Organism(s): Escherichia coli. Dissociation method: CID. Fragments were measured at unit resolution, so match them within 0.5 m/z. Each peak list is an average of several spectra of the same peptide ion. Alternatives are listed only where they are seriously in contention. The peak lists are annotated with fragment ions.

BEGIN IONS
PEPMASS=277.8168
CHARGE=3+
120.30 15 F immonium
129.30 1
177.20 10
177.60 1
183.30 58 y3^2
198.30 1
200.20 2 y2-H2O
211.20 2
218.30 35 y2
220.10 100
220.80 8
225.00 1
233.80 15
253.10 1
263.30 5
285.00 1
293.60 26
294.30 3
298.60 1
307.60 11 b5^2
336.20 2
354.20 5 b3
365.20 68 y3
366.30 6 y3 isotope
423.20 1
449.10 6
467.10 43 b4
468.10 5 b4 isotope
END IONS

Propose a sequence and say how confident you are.
DHTLFAK
ID confidence: highly likely

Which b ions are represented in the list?
b3, b4 and b5.

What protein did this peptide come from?
Large ribosomal subunit protein bL27 (rpmA, P0A7L8), residues 56 to 62.